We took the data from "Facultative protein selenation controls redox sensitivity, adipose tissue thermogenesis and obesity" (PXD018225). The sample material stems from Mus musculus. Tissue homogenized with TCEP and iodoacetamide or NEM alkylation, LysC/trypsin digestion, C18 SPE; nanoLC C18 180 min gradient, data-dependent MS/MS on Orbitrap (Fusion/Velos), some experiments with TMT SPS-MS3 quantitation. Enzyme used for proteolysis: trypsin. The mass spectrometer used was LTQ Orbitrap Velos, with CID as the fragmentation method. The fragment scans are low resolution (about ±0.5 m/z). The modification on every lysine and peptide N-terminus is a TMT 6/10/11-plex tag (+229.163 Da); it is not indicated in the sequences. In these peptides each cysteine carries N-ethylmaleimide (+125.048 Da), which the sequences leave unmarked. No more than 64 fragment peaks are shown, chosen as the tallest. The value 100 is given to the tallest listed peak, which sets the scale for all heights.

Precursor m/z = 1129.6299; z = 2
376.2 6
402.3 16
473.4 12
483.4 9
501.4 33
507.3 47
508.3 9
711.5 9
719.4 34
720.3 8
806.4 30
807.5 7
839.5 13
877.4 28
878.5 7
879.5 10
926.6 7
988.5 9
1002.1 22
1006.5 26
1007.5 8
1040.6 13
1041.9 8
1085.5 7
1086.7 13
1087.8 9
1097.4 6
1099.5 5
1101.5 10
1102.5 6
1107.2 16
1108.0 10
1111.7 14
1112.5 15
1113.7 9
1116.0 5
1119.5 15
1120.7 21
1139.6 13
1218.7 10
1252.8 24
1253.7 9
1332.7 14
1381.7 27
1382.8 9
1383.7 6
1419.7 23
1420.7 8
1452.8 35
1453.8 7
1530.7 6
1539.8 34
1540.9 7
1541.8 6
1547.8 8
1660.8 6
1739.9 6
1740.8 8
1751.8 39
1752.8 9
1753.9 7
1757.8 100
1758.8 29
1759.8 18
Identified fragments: 376.2 [y1 +K] | 507.3 [y2 +M] | 719.4 [y4 +PD] | 806.4 [y5 +S] | 877.4 [y6 +A] | 1006.5 [y7 +E] | 1119.5 [y8 +I] | 1218.7 [y9 +V] | 1332.7 [y10 +N] | 1419.7 [y11 +S] | 1547.8 [y12 +Q] | 1660.8 [y13 +L] | 1757.8 [y14 +P] | 879.5 [y14²⁺] | 402.3 [b2 +AT] | 501.4 [b3 +V] | 711.5 [b5 +PL] | 839.5 [b6 +Q] | 926.6 [b7 +S] | 1040.6 [b8 +N] | 1139.6 [b9 +V] | 1252.8 [b10 +I] | 1381.7 [b11 +E] | 1452.8 [b12 +A] | 1539.8 [b13 +S] | 1751.8 [b15 +PD] | 988.5 [y7-H2O] | 1101.5 [y8-H2O] | 1530.7 [y12-NH3] | 1739.9 [y14-H2O] | 1740.8 [y14-NH3] | 483.4 [b3-H2O] | 473.4 [a3] | 1111.7 [a9] | 1120.7 [p-H2O²⁺] | 508.3 [y2 isotope] | 720.3 [y4 isotope] | 807.5 [y5 isotope] | 878.5 [y6 isotope] | 1007.5 [y7 isotope] | 1253.7 [b10 isotope] | 1382.8 [b11 isotope] | 1420.7 [y11 isotope] | 1453.8 [b12 isotope] | 1540.9 [b13 isotope] | 1752.8 [b15 isotope] | 1758.8 [y14 isotope]
Peptide: ATVPLQSNVIEASPDMK
Probability: 99%
Modified residues: only the fixed ones; Matched intensity: 83%; Protein: DnaJ heat shock protein family (Hsp40) member C13 (Dnajc13, D4AFX7); Neutral mass: 2257.245 Da